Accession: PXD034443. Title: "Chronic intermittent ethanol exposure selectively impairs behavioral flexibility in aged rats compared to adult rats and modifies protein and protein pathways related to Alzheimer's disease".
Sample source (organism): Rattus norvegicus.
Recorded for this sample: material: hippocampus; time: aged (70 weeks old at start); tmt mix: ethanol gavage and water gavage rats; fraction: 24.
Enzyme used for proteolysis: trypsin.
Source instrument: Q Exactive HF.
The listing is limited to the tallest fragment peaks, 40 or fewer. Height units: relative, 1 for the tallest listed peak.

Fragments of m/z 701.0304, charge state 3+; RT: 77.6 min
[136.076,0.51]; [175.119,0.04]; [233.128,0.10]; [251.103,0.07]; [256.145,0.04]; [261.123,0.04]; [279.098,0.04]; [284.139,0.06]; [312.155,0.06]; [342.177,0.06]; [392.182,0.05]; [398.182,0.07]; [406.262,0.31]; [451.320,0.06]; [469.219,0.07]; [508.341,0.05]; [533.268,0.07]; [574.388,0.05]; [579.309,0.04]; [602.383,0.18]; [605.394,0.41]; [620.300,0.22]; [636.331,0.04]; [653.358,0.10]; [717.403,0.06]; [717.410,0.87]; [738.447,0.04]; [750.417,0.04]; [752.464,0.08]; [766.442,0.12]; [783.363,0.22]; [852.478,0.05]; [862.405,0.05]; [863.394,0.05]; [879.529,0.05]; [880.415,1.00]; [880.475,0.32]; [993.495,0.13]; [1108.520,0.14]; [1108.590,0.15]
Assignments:
880.415 → y8
717.410 → b4
136.076 → Imm-Y
880.475 → b5
406.262 → b1
783.363 → y7
620.300 → y6
602.383 → b3
1108.590 → b7
1108.520 → y10
993.495 → y9
233.128 → int. PY-28
251.103 → int. YS
533.268 → y5
312.155 → int. PVD
342.177 → y3-17
862.405 → y8-18
852.478 → a5
392.182 → y7^2
863.394 → y8-17
574.388 → a3
261.123 → int. PY
175.119 → y1
279.098 → int. DY
Suggested sequence: (+304.21)-TPVDYIDLPYSSSPSR
Match probability: 0.99
Other contenders: none close
Mods: a TMTpro tag on the N-terminus
Molecular formula: C88[13C]7H146N20[15N]2O31
Cleavages seen: 11 of 15
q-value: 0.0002
Measured neutral mass: 2100.069 Da